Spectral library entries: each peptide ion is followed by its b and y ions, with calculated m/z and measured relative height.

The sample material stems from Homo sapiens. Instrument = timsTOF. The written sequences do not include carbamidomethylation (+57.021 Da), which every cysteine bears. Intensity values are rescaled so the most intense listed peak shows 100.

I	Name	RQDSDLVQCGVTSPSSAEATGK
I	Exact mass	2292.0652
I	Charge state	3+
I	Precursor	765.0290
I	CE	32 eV
mass      height    Ion
=============================
424.211   93        y9++
471.736   57        b8++
580.262   48        b10++
602.253   46        b5+
680.320   55        b12++
715.337   49        b6+
750.363   49        y8+
814.405   100       b7+
847.416   41        y9+
934.448   37        y10+
942.464   21        b8+
1035.495  22        y11+
1102.495  48        b9+
1159.516  20        b10+
1191.585  21        y13+
1258.584  6         b11+

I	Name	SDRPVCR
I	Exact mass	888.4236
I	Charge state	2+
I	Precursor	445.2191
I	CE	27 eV
mass      height    Ion
=============================
335.150   85        y2+
359.167   48        b3+
434.218   65        y3+
456.220   32        b4+
531.271   100       y4+
555.289   53        b5+
715.319   34        b6+

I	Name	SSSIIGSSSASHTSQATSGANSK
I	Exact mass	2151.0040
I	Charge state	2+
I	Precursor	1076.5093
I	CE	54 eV
mass      height    Ion
=============================
375.187   49        b4+
419.225   74        y4+
476.246   75        y5+
488.271   73        b5+
563.278   83        y6+
664.326   10        y7+
735.363   77        y8+
806.389   11        b9+
863.422   72        y9+
1051.501  100       y11+
1101.517  45        b12+
1188.560  33        y12+
1275.592  43        y13+
1488.693  12        b16+

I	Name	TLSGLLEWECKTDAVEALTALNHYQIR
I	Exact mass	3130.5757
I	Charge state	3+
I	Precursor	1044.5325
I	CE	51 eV
mass      height    Ion
=============================
579.325   78        y4+
585.361   46        b6+
714.403   27        b7+
714.883   53        y12++
799.936   81        y14++
802.885   100       b14++
830.427   56        y6+
943.511   30        y7+
1014.548  24        y8+
1029.525  65        b9+
1052.036  59        y18++
1115.596  50        y9+
1209.597  83        y20++
1299.717  84        y11+
1330.661  33        y22++
1428.759  51        y12+

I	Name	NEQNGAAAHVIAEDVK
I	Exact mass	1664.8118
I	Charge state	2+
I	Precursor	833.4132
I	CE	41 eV
mass      height    Ion
=============================
246.181   75        y2+
361.208   37        y3+
372.151   92        b3+
490.251   63        y4+
773.440   58        y7+
910.499   100       y8+
981.536   24        y9+
1052.573  61        y10+

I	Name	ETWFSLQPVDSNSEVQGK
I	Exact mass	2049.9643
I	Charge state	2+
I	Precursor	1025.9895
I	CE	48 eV
mass      height    Ion
=============================
332.193   100       y3+
417.177   71        b3+
431.261   56        y4+
564.245   83        b4+
651.277   60        b5+
764.361   66        b6+
1159.559  58        y11+
1287.618  46        y12+

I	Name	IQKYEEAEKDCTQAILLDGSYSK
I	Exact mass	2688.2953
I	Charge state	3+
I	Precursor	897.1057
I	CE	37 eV
mass      height    Ion
=============================
370.245   42        b3+
441.732   100       y8++
533.308   31        b4+
541.262   21        y5+
617.801   54        b10++
648.346   38        y12++
656.289   40        y6+
662.351   42        b5+
769.373   92        y7+
791.393   33        b6+
847.888   25        b14++
849.922   40        y15++
882.457   50        y8+
904.430   19        b15++
914.443   46        y16++
949.962   5         y17++
960.972   13        b16++
991.473   6         b8+
995.541   29        y9+
1014.483  30        y18++
1017.514  23        b17++
1066.578  36        y10+
1160.536  13        y20++
1224.584  58        y21++
1234.595  33        b10+

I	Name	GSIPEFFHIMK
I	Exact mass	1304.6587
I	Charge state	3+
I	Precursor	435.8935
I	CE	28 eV
mass      height    Ion
=============================
391.237   26        y3+
528.296   85        y4+
675.365   13        y5+
822.433   48        y6+
951.476   100       y7+

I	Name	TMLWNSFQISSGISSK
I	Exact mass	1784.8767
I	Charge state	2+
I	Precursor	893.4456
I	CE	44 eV
mass      height    Ion
=============================
346.180   74        b3+
491.282   81        y5+
532.259   86        b4+
578.314   73        y6+
646.302   68        b5+
665.346   74        y7+
778.430   36        y8+
1053.557  100       y10+
1140.589  63        y11+

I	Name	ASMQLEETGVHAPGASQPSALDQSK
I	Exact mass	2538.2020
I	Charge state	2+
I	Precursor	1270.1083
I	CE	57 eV
mass      height    Ion
=============================
362.203   75        y3+
418.175   77        b4+
590.314   81        y5+
660.302   11        b6+
661.352   100       y6+
748.384   82        y7+
789.345   39        b7+
845.436   13        y8+
1285.638  76        y13+

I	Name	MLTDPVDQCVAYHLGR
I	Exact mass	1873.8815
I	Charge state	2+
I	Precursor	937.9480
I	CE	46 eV
mass      height    Ion
=============================
461.206   39        b4+
482.283   100       y4+
645.347   43        y5+
772.355   54        b7+
815.452   17        y7+
975.483   29        y8+
1103.542  30        y9+
1218.568  59        y10+

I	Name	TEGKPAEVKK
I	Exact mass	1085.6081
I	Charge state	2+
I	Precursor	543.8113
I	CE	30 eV
mass      height    Ion
=============================
231.098   64        b2+
503.319   100       y4+
574.356   50        y5+
671.409   67        y6+
713.346   26        b7+
812.415   50        b8+
856.525   16        y8+

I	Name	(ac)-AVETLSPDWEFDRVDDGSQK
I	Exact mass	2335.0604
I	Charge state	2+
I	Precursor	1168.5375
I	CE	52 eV
mass      height    Ion
=============================
362.203   100       y3+
419.225   60        y4+
443.214   41        b4+
534.252   67        y5+
556.298   50        b5+
643.330   35        b6+
855.409   50        b8+
904.448   89        y8+
1019.475  11        y9+
1166.544  68        y10+
1170.531  99        b10+

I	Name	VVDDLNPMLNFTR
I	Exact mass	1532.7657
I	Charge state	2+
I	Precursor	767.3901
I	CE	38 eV
mass      height    Ion
=============================
314.171   73        b3+
423.235   40        y3+
429.198   53        b4+
537.278   48        y4+
542.282   8         b5+
650.362   59        y5+
656.325   33        b6+
781.403   30        y6+
878.455   100       y7+
992.498   50        y8+
997.502   19        b9+
1105.582  38        y9+
1220.609  13        y10+
1335.636  48        y11+